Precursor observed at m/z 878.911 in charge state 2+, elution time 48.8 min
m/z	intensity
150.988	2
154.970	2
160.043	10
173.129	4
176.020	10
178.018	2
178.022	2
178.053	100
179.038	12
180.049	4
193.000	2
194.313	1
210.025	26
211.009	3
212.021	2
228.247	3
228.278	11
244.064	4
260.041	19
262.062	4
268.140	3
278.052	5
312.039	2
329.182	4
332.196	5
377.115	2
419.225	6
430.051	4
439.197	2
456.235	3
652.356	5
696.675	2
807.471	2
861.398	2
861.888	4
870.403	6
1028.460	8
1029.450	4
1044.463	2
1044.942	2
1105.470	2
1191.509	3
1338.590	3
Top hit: (cam)-QRNPVC(cam)TDYFSGQK (0.35)
Observed mass: 1755.807 Da
Peak annotations: 332.196 -> y3, 419.225 -> y4, 439.197 -> b3-NH3, 456.235 -> b3, 652.356 -> b5, 870.403 -> parent-NH3 2+, 1028.460 -> b8, 1105.470 -> y9, 1191.509 -> b9, 1338.590 -> b10

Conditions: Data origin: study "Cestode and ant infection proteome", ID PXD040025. The sample was obtained from Temnothorax nylanderi. Proteolysis: trypsin. Instrument used: Q Exactive HF. Fragmentation used: HCD.